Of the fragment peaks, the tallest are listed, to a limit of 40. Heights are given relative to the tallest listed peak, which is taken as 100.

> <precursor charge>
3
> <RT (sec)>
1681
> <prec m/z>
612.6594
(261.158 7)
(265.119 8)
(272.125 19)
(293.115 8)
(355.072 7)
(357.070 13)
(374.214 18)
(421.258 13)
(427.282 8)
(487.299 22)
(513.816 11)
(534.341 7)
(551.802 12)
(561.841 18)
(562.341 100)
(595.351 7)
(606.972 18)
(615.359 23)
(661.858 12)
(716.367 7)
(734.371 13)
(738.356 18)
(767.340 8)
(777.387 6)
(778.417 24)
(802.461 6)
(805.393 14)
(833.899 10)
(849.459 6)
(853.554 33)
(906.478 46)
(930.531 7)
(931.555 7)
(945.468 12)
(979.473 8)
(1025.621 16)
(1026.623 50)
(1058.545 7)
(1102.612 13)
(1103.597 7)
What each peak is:
mz,ion
906.478,y8
778.417,y6
615.359,y5
487.299,y4
374.214,y3
1102.612,y10
734.371,b7
551.802,y10^2+
1058.545,b11
716.367,b7-H2O
849.459,y7
Plausible peptides:
  FVLSTGEPVGAYQIAQR (fairly high, 90%)
Modifications: none; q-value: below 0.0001; Measured neutral mass: 1834.956 Da; Order taken from the database: F1-E7, P8-V9, A15-R17

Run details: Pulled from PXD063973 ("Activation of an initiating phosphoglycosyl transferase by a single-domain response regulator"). Sample organism: Myxococcus xanthus DK 1622. Conditions of this sample: strain: DK1622 background; material: cells. Protease used: trypsin. The spectra come from Orbitrap Exploris 480, and fragmentation was by HCD.